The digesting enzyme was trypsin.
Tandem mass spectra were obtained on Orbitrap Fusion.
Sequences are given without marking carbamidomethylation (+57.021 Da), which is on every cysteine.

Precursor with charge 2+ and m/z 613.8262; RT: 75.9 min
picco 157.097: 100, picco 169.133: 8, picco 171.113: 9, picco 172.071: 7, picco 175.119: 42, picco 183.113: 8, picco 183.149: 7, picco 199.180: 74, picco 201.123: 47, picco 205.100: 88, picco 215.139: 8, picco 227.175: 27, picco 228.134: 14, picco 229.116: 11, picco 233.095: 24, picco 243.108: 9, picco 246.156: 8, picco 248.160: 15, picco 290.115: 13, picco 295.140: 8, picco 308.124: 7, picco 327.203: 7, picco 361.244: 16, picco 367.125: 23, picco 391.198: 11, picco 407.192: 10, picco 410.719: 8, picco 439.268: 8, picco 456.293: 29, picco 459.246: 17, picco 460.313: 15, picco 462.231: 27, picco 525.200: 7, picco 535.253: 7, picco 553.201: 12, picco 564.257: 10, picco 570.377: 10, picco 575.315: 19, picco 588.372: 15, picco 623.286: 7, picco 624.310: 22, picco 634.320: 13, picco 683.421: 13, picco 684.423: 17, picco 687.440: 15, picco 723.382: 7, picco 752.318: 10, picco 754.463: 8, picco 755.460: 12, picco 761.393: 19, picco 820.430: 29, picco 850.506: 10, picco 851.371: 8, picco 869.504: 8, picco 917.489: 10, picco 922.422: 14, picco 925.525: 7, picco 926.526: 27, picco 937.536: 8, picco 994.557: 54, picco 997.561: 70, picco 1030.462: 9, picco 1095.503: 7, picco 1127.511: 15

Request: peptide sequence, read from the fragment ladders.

The precursor ion (m/z 613.8262, charge 2+) has a neutral mass of 1225.638 Da.

The y series is read from the C-terminus and starts from water plus a proton (19.018):
y2 248.160: +229.142 = a gap, perhaps K + T
y3 361.244: +113.084 = L/I
y4 460.313: +99.069 = V
y5 588.372: +128.059 = Q
y6 687.440: +99.068 = V
y7 850.506: +163.066 = Y
y8 937.536: +87.030 = S
y9 994.557: +57.021 = G
Subtract the last y ion from the whole peptide (MH+): 232.09 = a gap, perhaps M + T

b-ion ladder, read starting at the N-terminus, from a single proton (1.007):
b2 233.095: +232.088 = a gap, perhaps M + T
b3 290.115: +57.020 = G

Result: (232.088 Da)GSYVQVL(229.142 Da), incomplete where a mass is shown. Read L as L or I.

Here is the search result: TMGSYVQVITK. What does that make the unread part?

232.088 = TM (calculated 232.088)
229.142 = TK (calculated 229.143)
Whole peptide: calculated 1225.638 Da, measured 1225.638.

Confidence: 99%
Assignments: y2+ +TK 248.160 | y3+ +I 361.244 | y4+ +V 460.313 | y5+ +Q 588.372 | y6+ +V 687.440 | y7+ +Y 850.506 | y8+ +S 937.536 | y9+ +G 994.557 | b2+ +TM 233.095 | b3+ +G 290.115 | a2+ 205.100 | int GSY 308.124 | int VQV 327.203 | int YVQ 391.198 | int GSYV 407.192
Likely co-fragmented peptide: DLGEAHEVAPPVSNFTR [z=3] - y1+ 175.119 | b2+ 229.116 | y5+ 624.310 | y6+ 723.382 | b7+ 752.318 | y7+ 820.430 | y8+ 917.489 | b9+ 922.422